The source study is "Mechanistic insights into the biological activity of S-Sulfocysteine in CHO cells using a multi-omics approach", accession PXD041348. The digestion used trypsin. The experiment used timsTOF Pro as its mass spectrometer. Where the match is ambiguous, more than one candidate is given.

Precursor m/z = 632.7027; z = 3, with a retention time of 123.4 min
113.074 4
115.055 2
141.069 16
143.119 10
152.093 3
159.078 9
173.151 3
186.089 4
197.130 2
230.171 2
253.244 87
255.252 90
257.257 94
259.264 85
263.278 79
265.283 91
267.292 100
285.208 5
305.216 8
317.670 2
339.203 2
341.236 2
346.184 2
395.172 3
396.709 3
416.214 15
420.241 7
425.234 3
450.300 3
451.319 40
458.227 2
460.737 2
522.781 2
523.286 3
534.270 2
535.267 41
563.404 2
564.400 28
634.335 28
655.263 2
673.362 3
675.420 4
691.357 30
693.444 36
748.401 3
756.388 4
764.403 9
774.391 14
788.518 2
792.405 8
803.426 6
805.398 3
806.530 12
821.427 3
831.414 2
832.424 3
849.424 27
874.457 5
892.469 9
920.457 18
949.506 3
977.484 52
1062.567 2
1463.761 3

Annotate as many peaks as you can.
y1 451.319, y2 564.400, y3 693.444, y4 806.530, b1 420.241, b2 535.267, b3 634.335, b4 691.357, b5 792.405, b6 849.424, b7 920.457, b8 977.484, y4-H2O 788.518, b5-H2O 774.391, b6-H2O 831.414, a6 821.427, a7 892.469, internal-GAG 186.089, intact tag 305.216

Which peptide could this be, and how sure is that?
  [TMTpro]-DDVGTGAGLLEIK[TMTpro] [99%]

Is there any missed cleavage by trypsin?
No missed sites.

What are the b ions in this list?
b1, b2, b3, b4, b5, b6, b7 and b8.

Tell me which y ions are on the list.
y1, y2, y3 and y4.

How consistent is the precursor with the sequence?
Using the theoretical m/z of 632.7026, one obtains an error of +0.1 ppm.